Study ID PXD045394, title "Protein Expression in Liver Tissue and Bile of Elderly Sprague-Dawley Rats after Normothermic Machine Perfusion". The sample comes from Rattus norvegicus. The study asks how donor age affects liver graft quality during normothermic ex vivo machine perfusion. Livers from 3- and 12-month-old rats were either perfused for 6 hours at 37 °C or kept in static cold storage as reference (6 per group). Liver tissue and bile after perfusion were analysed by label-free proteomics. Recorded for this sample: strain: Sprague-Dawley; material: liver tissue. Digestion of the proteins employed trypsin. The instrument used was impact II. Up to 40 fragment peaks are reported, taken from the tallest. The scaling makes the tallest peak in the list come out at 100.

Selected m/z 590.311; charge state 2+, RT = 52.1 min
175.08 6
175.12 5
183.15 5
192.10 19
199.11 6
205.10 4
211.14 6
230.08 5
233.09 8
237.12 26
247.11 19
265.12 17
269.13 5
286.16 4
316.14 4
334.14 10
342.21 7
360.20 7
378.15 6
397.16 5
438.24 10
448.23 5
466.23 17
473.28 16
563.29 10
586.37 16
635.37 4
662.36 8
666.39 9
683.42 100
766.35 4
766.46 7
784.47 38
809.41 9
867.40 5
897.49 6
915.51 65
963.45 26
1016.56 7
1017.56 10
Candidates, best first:
1. YTMTPLLGQR (0.99)
Modified residues: none
Formula: C52H86N14O15S
Intensity explained: 71%
Cleavage: one end was not made by the enzyme
Order not shown by the fragments: G8-Q9
Interpreted peaks:
ion	m/z
y1	175.12
PL-28 internal	183.15
TP internal	199.11
PL internal	211.14
TM internal	233.09
a2	237.12
b2-18	247.11
b2	265.12
y2-17	286.16
TMT internal	334.14
y6^2+	342.21
y3	360.20
b3-18	378.15
y4	473.28
y5	586.37
y6-17	666.39
y6	683.42
y7-18	766.46
y7	784.47
y8-18	897.49
y8	915.51
y9	1016.56